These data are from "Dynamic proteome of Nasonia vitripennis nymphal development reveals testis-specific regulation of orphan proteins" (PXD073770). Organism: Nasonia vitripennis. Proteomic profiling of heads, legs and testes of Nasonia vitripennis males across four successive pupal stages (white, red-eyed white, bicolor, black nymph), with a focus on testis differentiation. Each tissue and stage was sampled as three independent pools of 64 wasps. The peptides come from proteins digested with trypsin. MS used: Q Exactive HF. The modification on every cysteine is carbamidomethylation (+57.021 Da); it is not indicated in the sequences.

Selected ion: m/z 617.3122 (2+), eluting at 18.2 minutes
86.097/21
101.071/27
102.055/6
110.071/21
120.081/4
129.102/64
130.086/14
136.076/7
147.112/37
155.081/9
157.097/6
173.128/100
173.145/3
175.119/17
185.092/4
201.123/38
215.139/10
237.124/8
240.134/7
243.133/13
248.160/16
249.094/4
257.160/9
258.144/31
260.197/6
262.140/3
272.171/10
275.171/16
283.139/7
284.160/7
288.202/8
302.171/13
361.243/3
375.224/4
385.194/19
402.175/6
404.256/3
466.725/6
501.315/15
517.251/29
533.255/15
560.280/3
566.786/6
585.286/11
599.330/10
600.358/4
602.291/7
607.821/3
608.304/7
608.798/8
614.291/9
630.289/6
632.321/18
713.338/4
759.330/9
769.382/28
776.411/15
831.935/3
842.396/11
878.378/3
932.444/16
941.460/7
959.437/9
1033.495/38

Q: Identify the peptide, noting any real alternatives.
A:
* TVTYHVEEQK [almost certain, 99%]

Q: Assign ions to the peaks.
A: 173.13 a2, 129.10 y1-H2O, 201.12 b2, 1033.50 y8, 147.11 y1, 258.14 y2-NH3, 517.25 y8++, 769.38 y6, 101.07 immonium Q, 110.07 immonium H, 385.19 y6++, 632.32 y5, 932.44 y7, 275.17 y2, 533.26 y4, 130.09 y1-NH3, 302.17 b3, 257.16 y2-H2O, 959.44 b8, 608.80 prec-NH3++, 602.29 b5, 608.30 prec-H2O++, 136.08 immonium Y, 284.16 b3-H2O, 402.18 int(TYH), 466.73 y7++, 102.06 immonium E, 566.79 y9++

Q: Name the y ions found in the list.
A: y1, y2, y4, y5, y6, y7, y8 and y9.

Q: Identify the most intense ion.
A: Ion a2 is the peak at m/z 173.128: the first 2 residues (TV), charge 1+, minus CO.

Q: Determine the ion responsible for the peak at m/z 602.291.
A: The peak at m/z 602.291 comes from b5, that is, the first 5 residues (TVTYH), charge 1+.

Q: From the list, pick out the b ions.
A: b2, b3, b5 and b8.